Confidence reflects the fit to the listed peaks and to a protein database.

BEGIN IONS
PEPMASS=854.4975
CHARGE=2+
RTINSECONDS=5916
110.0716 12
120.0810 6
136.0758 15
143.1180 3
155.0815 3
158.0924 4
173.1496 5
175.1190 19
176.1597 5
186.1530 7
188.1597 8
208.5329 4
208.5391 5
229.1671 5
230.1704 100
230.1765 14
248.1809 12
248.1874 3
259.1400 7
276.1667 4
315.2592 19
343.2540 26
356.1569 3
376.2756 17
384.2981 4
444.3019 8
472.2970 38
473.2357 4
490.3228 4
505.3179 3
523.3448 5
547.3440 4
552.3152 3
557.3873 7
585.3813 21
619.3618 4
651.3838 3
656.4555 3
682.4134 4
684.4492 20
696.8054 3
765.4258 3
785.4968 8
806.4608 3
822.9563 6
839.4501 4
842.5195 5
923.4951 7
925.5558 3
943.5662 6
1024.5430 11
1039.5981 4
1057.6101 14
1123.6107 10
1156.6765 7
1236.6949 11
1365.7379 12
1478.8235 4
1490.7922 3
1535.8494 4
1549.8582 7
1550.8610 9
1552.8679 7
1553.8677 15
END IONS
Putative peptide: [+229.1629]-LELVTGTNVYITR (99%)
Monoisotopic mass: 1706.9770 Da
Error: +2.0 ppm
Share of listed intensity explained: 66%
Residues whose order the peaks leave open: Y10-I11
Peak annotations:
230.17,whole tag
472.30,b2
343.25,b1
585.38,b3
684.45,b4
315.26,a1
175.12,y1
136.08,imm. Y
1057.61,b8
1365.74,y12
1024.54,y9
1236.69,y11
1123.61,y10
785.50,b5
444.30,a2
923.50,y8
259.14,y2-NH3
1156.68,b9
557.39,a3
943.57,b7
842.52,b6
158.09,y1-NH3
276.17,y2
1039.60,b8-H2O
925.56,b7-H2O
552.32,y4
656.46,a4
765.43,y6
651.38,y5

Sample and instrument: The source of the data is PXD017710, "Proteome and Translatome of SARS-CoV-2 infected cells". The sample material stems from Homo sapiens. Sample conditions: run type: fraction series; material: cells; fraction: 6. Proteolytic enzyme: trypsin. Fragment spectra were generated by HCD and measured on Q Exactive HF.